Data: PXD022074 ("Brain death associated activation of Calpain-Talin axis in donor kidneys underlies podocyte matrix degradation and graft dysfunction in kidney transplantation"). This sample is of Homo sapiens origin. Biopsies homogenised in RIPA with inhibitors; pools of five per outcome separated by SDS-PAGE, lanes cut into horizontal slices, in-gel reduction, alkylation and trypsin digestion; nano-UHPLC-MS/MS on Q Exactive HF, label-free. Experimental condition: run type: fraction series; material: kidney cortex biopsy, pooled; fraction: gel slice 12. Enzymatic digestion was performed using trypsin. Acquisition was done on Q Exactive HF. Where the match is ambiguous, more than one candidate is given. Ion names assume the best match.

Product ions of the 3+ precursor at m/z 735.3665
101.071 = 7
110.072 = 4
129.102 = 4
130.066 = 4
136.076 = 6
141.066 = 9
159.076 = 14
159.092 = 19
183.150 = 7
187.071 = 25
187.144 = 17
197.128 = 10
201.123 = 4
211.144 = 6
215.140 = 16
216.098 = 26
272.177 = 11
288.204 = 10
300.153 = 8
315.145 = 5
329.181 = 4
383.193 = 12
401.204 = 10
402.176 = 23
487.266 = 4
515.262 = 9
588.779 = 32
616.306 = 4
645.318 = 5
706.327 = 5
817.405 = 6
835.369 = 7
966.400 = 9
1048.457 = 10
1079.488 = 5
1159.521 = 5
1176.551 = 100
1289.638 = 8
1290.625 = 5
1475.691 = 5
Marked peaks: 706.33 y5 | 835.37 y6 | 966.40 y7 | 1079.49 y8 | 1176.55 y9 | 588.78 y9²⁺ | 1289.64 y10 | 645.32 y10²⁺ | 1475.69 y11 | 187.07 b2 | 300.15 b3 | 401.20 b4 | 129.10 y1-H2O | 1159.52 y9-NH3 | 383.19 b4-H2O | 159.08 a2 | 183.15 int(IP-CO) | 187.14 int(IT-CO) | 197.13 int(IT-H2O) | 201.12 int(LS) | 211.14 int(IP) | 215.14 int(IT) | 216.10 int(SQ) | 315.15 int(QW) | 329.18 int(LSQ) | 402.18 int(SQW) | 515.26 int(LSQW) | 101.07 imm. Q | 159.09 imm. W
Suggested sequence: GEITLSQWIPLMEENC[Carbamidomethyl]RK - confident, 99%
Modifications: carbamidomethylation on C16; Calculated mass: 2203.0766 Da; Mass error: +0.5 ppm; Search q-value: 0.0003; Taxon: Homo sapiens; Observed mass: 2203.078 Da